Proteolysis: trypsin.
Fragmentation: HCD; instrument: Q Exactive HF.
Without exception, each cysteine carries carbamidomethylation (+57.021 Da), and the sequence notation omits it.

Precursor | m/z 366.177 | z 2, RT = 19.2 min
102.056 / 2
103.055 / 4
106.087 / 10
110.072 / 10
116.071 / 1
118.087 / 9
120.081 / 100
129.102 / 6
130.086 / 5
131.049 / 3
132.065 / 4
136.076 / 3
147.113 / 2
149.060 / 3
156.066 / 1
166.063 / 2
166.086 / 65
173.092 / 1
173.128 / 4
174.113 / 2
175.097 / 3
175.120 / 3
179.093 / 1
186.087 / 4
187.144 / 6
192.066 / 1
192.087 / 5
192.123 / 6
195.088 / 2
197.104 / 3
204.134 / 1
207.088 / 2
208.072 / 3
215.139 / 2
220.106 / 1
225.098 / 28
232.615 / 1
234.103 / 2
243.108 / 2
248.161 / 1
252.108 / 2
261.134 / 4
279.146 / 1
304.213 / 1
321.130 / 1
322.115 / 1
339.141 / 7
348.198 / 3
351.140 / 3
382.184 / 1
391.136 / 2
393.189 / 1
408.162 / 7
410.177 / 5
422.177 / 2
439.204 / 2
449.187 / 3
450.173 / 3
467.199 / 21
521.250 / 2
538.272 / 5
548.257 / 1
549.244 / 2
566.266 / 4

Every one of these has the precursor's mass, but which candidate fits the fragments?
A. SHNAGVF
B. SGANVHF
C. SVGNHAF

Choose A, SHNAGVF.

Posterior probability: 95%
Peak assignments: 110.072 imm H; 120.081 imm F; 166.086 y(1); 186.087 internal-NA; 197.104 a(2); 207.088 b(2)-H2O; 225.098 b(2); 234.103 b(5)²⁺; 243.108 internal-NAG; 252.108 internal-HN; 321.130 b(3)-H2O; 322.115 b(3)-NH3; 339.141 b(3); 382.184 a(4); 410.177 b(4); 439.204 a(5); 449.187 b(5)-H2O; 450.173 b(5)-NH3; 467.199 b(5); 538.272 a(6); 548.257 b(6)-H2O; 549.244 b(6)-NH3; 566.266 b(6)